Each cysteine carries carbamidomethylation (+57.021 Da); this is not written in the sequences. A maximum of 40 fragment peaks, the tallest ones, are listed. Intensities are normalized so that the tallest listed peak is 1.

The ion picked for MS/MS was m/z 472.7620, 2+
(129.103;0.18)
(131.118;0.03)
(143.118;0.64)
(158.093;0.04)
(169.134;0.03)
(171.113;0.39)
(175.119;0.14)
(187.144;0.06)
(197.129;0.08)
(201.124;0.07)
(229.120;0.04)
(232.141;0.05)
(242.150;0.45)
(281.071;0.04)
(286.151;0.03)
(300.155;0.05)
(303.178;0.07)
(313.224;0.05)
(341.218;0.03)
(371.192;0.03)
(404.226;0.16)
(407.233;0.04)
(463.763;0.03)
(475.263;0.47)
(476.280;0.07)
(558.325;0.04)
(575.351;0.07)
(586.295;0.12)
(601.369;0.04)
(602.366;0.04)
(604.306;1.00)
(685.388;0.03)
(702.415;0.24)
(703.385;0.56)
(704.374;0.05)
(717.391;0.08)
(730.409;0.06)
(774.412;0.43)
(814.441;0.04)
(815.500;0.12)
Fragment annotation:
175.12  y1 +R
232.14  y2 +G
303.18  y3 +A
404.23  y4 +T
475.26  y5 +A
604.31  y6 +E
774.41  y8 +AV
171.11  b2 +GL
242.15  b3 +A
341.22  b4 +V
158.09  y1-NH3
286.15  y3-NH3
586.30  y6-H2O
143.12  a2
313.22  a4
201.12  int VE-CO
229.12  int VE
300.16  int AVE
371.19  int AVEA
Proposed sequence: GLAVEATAGR
Confidence: 99%
Lower-ranked matches: -
Mods: none
Bonds covered: 8 of 9
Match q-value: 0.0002
Precursor neutral mass: 943.509 Da
Order not shown by the fragments: G1-L2

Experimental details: Organism of origin: Moorella thermoacetica ATCC 39073. Sample conditions: strain: ATCC 39073. Enzyme used for proteolysis: trypsin. Acquired on Orbitrap Fusion Lumos with HCD.